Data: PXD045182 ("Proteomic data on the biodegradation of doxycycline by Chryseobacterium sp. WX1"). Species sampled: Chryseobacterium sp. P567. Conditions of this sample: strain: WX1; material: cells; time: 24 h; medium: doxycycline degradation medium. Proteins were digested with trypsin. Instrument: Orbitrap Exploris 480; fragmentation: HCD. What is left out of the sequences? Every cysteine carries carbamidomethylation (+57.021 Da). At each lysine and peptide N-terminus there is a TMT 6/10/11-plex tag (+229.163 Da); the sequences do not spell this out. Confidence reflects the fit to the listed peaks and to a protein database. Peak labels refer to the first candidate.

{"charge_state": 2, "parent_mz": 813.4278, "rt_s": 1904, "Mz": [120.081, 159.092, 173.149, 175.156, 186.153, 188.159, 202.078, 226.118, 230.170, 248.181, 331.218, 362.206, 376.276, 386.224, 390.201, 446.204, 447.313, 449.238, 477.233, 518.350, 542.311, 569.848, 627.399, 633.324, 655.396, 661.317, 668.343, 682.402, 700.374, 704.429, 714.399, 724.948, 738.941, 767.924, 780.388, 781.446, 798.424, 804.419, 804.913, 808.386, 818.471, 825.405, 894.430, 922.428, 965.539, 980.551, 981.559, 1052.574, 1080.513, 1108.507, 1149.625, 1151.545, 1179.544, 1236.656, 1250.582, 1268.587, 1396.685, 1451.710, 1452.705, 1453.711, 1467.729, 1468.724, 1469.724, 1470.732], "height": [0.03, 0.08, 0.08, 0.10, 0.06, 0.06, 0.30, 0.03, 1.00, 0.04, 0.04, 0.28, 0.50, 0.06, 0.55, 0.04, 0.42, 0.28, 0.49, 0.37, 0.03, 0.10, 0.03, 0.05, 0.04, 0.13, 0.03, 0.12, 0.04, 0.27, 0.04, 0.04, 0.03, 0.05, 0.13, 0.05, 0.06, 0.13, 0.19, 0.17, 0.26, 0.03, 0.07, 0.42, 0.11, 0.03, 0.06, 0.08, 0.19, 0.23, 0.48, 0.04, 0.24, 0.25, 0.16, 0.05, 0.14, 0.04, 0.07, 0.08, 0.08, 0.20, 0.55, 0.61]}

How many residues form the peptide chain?
It contains 10 residues.

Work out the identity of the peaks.
376.276  y1 +K
447.313  y2 +A
518.350  y3 +A
704.429  y4 +W
818.471  y5 +N
965.539  y6 +F
1052.574  y7 +S
1149.625  y8 +P
1236.656  y9 +S
390.201  b1 +C
477.233  b2 +S
661.317  b4 +PS
808.386  b5 +F
922.428  b6 +N
1108.507  b7 +W
1179.544  b8 +A
1250.582  b9 +A
362.206  a1
449.238  a2
633.324  a4
780.388  a5
894.430  a6
1080.513  a7
1151.545  a8
804.419  parent-H2O^2+
804.913  parent-NH3^2+
446.204  internal-PSFN
120.081  immonium F
159.092  immonium W
230.170  tag ion

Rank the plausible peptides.
1) CSPSFNWAAK (99%)

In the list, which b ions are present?
b1, b2, b4, b5, b6, b7, b8 and b9.